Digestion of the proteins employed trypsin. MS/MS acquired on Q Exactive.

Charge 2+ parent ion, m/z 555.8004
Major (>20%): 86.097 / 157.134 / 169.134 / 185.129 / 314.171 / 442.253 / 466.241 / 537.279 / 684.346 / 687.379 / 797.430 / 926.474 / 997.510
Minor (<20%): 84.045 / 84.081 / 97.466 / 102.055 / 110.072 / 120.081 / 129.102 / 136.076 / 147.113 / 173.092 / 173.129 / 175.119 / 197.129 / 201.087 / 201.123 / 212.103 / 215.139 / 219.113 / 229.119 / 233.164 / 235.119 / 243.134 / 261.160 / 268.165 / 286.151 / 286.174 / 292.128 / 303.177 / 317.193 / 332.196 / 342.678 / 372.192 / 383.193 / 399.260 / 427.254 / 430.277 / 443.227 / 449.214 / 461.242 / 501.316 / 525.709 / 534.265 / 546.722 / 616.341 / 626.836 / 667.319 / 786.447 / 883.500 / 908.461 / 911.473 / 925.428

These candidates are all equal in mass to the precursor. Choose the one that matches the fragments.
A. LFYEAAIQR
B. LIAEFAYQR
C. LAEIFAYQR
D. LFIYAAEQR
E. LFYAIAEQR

Option C. How many b and y ions match? 5 for A, 8 for B, 12 for C, 4 for D and 6 for E.

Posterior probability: 99%
Peaks accounted for:
| m/z | ion |
|---|---|
| 86.10 | Imm-L/I |
| 684.35 | y5 |
| 185.13 | b2 |
| 157.13 | a2 |
| 314.17 | b3 |
| 926.47 | y7 |
| 797.43 | y6 |
| 537.28 | y4 |
| 997.51 | y8 |
| 466.24 | y3 |
| 120.08 | Imm-F |
| 215.14 | int EI-CO |
| 175.12 | y1 |
| 201.09 | int AE |
| 102.06 | Imm-E |
| 303.18 | y2 |
| 243.13 | int EI |
| 286.15 | y2-NH3 |
| 342.68 | y5(2+) |
| 286.17 | a3 |
| 908.46 | y7-H2O |
| 136.08 | Imm-Y |
| 84.05 | Imm-E-H2O |
| 449.21 | y3-NH3 |
| 399.26 | a4 |
| 667.32 | y5-NH3 |
| 219.11 | int FA |
| 332.20 | int IFA |
| 233.16 | int IF-CO |
| 261.16 | int IF |
| 173.09 | int AE-CO |
| 292.13 | int YQ |
| 461.24 | int AEIF |
| 427.25 | b4 |
Likely also present: IDPVADALAAR (2+), giving b2 229.12, y3 317.19, y4 430.28, y5 501.32, y6 616.34, y7 687.38, y8 786.45, y9 883.50